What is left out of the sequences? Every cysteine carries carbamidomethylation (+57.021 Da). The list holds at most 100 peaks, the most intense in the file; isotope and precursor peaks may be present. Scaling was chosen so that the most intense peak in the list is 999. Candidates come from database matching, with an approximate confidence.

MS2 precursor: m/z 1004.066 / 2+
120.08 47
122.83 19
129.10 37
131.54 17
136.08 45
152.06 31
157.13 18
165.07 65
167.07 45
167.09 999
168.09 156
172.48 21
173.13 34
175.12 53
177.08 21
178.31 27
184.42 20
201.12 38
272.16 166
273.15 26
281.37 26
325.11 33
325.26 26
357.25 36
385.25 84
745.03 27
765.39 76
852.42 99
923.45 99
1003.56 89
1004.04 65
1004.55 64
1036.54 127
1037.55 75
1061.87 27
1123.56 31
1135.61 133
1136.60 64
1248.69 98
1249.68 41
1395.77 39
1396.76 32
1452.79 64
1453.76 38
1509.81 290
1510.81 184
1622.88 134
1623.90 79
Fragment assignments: y1 +R = 175.12, y7 = 765.39, y8 +S = 852.42, y9 +A = 923.45, y10 +L = 1036.54, y11 +V = 1135.61, y12 +L = 1248.69, y13 +F = 1395.77, y14 +G = 1452.79, y15 +G = 1509.81, y16 +I = 1622.88, b2 +TV = 201.12, b3 +A = 272.16, b4 +I = 385.25, a2 = 173.13, a4 = 357.25, imm F = 120.08, imm Y = 136.08, y10 13C = 1037.55, y15 13C = 1510.81
Likeliest peptide: TVAIIGGFLVLASGAGELYR
Estimated confidence: 99%
Mods: none; Chemical formula: C93H151N23O26; Calculated monoisotopic mass: 2006.1201 Da; Bond coverage: 13 of 19; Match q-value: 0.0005; Observed mass: 2006.117 Da; Stretches of unproven order: T1-V2, G14-Y19

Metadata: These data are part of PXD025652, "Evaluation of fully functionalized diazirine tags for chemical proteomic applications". The origin of the sample is Homo sapiens. Protease used: trypsin. Note that the data were acquired on Orbitrap Fusion Lumos with HCD fragmentation.